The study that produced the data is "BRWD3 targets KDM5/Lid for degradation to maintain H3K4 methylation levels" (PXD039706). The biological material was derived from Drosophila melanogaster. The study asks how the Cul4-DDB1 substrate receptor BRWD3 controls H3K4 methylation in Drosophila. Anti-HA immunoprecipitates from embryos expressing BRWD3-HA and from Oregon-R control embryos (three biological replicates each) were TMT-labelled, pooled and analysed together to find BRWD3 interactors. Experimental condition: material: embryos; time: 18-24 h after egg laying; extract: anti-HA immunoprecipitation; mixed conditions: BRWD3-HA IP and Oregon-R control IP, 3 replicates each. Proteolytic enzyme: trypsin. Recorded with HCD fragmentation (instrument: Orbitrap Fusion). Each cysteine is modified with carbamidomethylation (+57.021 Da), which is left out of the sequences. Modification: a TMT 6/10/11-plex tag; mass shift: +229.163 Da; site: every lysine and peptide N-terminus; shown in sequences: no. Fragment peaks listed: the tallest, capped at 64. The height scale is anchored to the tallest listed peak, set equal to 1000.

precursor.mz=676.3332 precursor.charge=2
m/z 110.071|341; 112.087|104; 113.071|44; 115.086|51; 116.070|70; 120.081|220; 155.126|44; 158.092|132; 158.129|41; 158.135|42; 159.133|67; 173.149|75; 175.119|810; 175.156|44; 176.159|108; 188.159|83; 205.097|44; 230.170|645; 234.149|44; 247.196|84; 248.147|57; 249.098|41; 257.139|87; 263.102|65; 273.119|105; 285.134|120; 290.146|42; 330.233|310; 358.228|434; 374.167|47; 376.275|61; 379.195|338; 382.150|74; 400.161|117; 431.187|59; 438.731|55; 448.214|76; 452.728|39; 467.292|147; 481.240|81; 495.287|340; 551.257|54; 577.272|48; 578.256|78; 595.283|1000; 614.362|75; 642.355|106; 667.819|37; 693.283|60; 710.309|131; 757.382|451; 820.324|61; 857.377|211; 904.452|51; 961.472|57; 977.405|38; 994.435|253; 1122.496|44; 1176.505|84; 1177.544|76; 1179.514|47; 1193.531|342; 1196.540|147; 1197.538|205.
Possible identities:
- QHFDFGTDR (prob. 99%)
Modified residues: only the fixed ones
Elemental formula: C57[13C]4H87N16[15N]O18
Theoretical neutral mass: 1350.6520 Da
Mass error: -0.1 ppm
Source protein: Apolipophorins (apolpp, Q9V496)
Position in protein: 2005-2013
Taxon: Drosophila melanogaster
Neutral mass: 1350.652 Da
Residues whose order the peaks leave open: none
Annotation:
110.071  imm H
112.087  imm R-NH3
120.081  imm F
158.092  y_1-NH3
175.119  y_1
205.097  internal FG
230.170  whole tag
257.139  internal HF-CO
263.102  internal FD
273.119  y_2-NH3
285.134  internal HF
290.146  y_2
330.233  a_1
358.228  b_1
374.167  y_3-NH3
379.195  b_4(2+)
400.161  internal HFD
431.187  y_4-NH3
448.214  y_4
452.728  b_5(2+)
467.292  a_2
481.240  b_6(2+)
495.287  b_2
577.272  y_5-H2O
578.256  y_5-NH3
595.283  y_5
614.362  a_3
642.355  b_3
667.819  precursor-NH3(2+)
693.283  y_6-NH3
710.309  y_6
757.382  b_4
857.377  y_7
904.452  b_5
961.472  b_6
977.405  y_8-NH3
994.435  y_8
1177.544  b_8